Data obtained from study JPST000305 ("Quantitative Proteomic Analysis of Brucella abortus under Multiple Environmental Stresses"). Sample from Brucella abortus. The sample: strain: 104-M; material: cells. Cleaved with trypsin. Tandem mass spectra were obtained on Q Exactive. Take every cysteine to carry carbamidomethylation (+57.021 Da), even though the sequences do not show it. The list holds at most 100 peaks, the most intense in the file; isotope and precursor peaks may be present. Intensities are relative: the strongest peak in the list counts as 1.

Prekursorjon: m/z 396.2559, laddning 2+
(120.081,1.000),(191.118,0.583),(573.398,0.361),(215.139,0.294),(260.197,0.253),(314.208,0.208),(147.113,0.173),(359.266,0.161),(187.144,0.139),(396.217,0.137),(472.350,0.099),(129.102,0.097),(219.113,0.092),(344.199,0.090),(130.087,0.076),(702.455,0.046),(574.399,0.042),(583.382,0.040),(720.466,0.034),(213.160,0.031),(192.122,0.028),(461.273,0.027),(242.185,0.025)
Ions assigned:
y1 147.11
y2 260.20
y3 359.27
y4 472.35
y5 573.40
y6 720.47
b2 219.11
y1-H2O 129.10
y1-NH3 130.09
y2-H2O 242.19
y6-H2O 702.46
a2 191.12
internal TL-CO 187.14
internal LV 213.16
internal TL 215.14
internal TLV 314.21
immonium F 120.08
a2 13C 192.12
y5 13C 574.40
Proposed sequence: AFTLVLK, near certain, 99%
Modified residues: none
Chemical formula: C39H66N8O9
Monoisotopic mass: 790.4953 Da
Precursor error: +2.5 ppm
Intensity explained: 93%
Cleavages seen: 6 of 6
Species: Brucella abortus
Measured neutral mass: 790.497 Da
Order taken from the database: none